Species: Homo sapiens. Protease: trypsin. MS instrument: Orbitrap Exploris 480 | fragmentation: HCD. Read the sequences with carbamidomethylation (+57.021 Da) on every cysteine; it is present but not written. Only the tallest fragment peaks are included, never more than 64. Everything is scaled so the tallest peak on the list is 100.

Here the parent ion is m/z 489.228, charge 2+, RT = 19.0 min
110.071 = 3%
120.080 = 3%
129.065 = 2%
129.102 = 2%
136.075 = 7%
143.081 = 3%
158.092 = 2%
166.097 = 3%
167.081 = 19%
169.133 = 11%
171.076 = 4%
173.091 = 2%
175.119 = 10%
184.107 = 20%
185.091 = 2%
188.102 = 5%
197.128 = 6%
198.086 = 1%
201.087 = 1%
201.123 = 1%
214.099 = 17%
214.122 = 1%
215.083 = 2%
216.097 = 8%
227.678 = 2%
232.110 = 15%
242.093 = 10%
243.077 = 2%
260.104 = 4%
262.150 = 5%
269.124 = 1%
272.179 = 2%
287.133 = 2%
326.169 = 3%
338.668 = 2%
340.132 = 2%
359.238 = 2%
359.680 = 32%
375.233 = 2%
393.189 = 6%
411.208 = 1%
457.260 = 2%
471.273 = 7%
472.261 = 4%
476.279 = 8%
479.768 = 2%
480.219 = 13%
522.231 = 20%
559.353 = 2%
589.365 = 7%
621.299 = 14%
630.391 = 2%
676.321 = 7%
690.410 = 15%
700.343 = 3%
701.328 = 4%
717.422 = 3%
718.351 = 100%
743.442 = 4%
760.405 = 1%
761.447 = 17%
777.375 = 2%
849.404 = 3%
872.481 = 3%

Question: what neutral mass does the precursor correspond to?
Neutral mass = 2 × (m/z − 1.00728) = 976.441 Da.

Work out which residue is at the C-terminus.
Arginine, R.

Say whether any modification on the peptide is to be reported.
None to report.

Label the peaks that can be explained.
175.119 [y1]; 262.150 [y2]; 393.189 [y3]; 522.231 [y4]; 621.299 [y5]; 718.351 [y6]; 359.680 [y6^2]; 260.104 [b2]; 158.092 [y1-NH3]; 700.343 [y6-H2O]; 701.328 [y6-NH3]; 242.093 [b2-H2O]; 243.077 [b2-NH3]; 340.132 [b3-NH3]; 232.110 [a2]; 480.219 [prec-H2O^2]; 169.133 [internal-PV-CO]; 197.128 [internal-PV]; 326.169 [internal-PVE]

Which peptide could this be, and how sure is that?
QMPVEMSR (99%)

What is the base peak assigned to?
The ion y6 accounts for m/z 718.351: the last 6 residues (PVEMSR), charge 1+.

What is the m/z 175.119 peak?
It is y1 at m/z 175.119: the last residue (R), charge 1+.